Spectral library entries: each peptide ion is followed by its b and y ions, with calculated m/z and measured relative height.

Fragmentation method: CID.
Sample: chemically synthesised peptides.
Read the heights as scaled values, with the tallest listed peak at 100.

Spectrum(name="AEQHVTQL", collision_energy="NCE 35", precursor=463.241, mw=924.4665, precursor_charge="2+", peak_mz=[132.102,201.087,260.160,329.146,333.664,361.208,397.693,427.722,466.204,565.273,597.336,666.321,725.394,794.379], h=[2,10,14,2,4,11,100,3,2,21,2,37,10,42], annotation=["y1","b2","y2","b3","b6^2","y3","b7^2","y7^2","b4","b5","y5","b6","y6","b7"])

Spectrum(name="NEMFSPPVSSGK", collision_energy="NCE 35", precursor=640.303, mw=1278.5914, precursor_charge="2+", peak_mz=[204.134,244.093,291.166,375.133,378.198,379.706,477.267,518.760,522.202,574.320,583.282,609.234,671.372,758.404,902.408,905.473,989.440,1036.513,1076.472,1133.493], h=[2,27,3,52,14,1,2,7,46,7,4,48,89,100,13,87,3,52,5,2], annotation=["y2","b2","y3","b3","y4","y8^2","y5","y10^2","b4","y6","y11^2","b5","y7","y8","b8","y9","b9","y10","b10","b11"])

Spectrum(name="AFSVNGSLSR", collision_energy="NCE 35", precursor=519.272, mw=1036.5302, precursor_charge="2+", peak_mz=[175.119,219.113,262.151,306.145,317.169,375.235,405.213,410.220,462.267,483.754,576.278,633.331,663.310,732.400,776.394,819.432,863.426], h=[3,24,12,14,1,11,9,15,19,14,2,90,2,24,3,100,3], annotation=["y1","b2","y2","b3","y6^2","y3","b4","y8^2","y4","y9^2","b6","y6","b7","y7","b8","y8","b9"])

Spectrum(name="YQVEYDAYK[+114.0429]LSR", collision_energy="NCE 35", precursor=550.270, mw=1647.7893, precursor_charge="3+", peak_mz=[175.119,262.151,292.129,309.190,375.235,391.198,426.240,483.754,520.240,565.285,617.373,629.807,637.788,679.341,683.304,694.330,737.846,743.370,780.436,798.330,851.473,869.368,966.500,1032.431], h=[2,6,21,3,14,13,13,6,5,12,9,15,2,100,2,3,1,8,4,5,2,3,2,2], annotation=["y1","y2","b2","y4^2","y3","b3","y6^2","y7^2","b4","y8^2","y4","y9^2","b9^2","y10^2","b5","b10^2","b11^2","y11^2","y5","b6","y6","b7","y7","b8"])

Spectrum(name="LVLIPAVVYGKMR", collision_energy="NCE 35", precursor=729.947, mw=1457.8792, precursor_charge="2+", peak_mz=[213.160,326.244,439.328,491.276,510.787,567.329,623.871,654.339,673.405,706.486,753.408,852.476,923.513,1020.566,1133.650,1246.734], h=[3,17,5,2,25,10,14,5,2,2,5,2,3,100,3,3], annotation=["b2","b3","b4","y4","y9^2","y10^2","y11^2","y5","y12^2","b7","y6","y7","y8","y9","y10","y11"])

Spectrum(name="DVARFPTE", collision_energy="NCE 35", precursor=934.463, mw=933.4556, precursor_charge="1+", peak_mz=[346.161,442.241,493.229,589.309,649.330,720.367,787.410,819.436], h=[3,11,4,8,3,4,9,100], annotation=["y3","b4","y4","b5","y5","y6","b7","y7"])

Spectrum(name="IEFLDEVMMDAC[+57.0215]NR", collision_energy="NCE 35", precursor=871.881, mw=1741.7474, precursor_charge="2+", peak_mz=[289.162,390.202,449.193,503.286,520.230,618.313,620.741,635.257,677.283,747.356,750.818,766.297,815.339,846.424,897.338,977.465,996.406,1108.505,1125.449,1223.532,1240.475,1294.569,1353.560,1454.600,1500.628,1568.643], h=[3,9,20,5,31,10,2,55,3,18,23,71,2,49,100,33,31,26,19,18,29,14,9,6,7,5], annotation=["y2","b3","y3","b4","y4","b5","y10^2","y5","y11^2","b6","y12^2","y6","y13^2","b7","y7","b8","y8","b9","y9","b10","y10","b11","y11","b12","y12","b13"])

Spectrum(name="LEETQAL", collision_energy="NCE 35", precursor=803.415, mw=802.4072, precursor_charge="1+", peak_mz=[243.134,331.198,372.177,432.245,473.224,561.288,601.283,672.320,690.330], h=[3,4,9,6,8,8,48,100,10], annotation=["b2","y3","b3","y4","b4","y5","b5","b6","y6"])

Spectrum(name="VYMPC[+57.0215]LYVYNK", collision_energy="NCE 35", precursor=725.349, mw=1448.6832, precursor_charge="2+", peak_mz=[261.156,263.139,343.679,394.180,424.219,480.236,491.232,523.287,528.763,594.283,651.263,675.815,686.351,764.347,799.435,927.410,959.466,1026.479,1056.518,1187.559,1189.542,1303.585], h=[9,14,1,10,11,3,3,7,21,44,100,6,13,6,3,5,2,9,63,14,11,6], annotation=["y2","b2","y5^2","b3","y3","y7^2","b4","y4","y8^2","y9^2","b5","y10^2","y5","b6","y6","b7","y7","b8","y8","y9","b9","b10"])

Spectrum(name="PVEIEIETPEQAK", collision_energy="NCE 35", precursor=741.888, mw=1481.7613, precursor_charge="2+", peak_mz=[326.171,337.179,346.208,401.701,439.255,458.243,475.251,522.764,568.298,572.304,579.306,643.827,673.352,681.382,693.362,802.394,810.424,911.472,915.478,1008.525,1044.521,1137.567,1157.605,1265.626,1286.647,1336.663,1385.716], h=[38,1,2,2,35,4,4,7,60,83,2,7,95,60,9,100,62,51,95,2,99,6,44,9,51,7,4], annotation=["b3","y6^2","y3","y7^2","b4","y8^2","y4","y9^2","b5","y5","y10^2","y11^2","y6","b6","y12^2","y7","b7","b8","y8","b9","y9","b10","y10","b11","y11","b12","y12"])

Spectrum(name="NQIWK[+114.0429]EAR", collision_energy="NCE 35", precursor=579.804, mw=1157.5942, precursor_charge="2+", peak_mz=[175.119,243.109,246.156,309.172,356.193,375.199,402.212,457.230,458.754,522.783,542.272,617.337,784.410,803.416,913.453,916.500,984.490], h=[5,66,12,5,32,20,4,3,5,41,21,32,11,100,12,51,10], annotation=["y1","b2","y2","y4^2","b3","y3","y5^2","b6^2","y6^2","y7^2","b4","y4","b5","y5","b6","y6","b7"])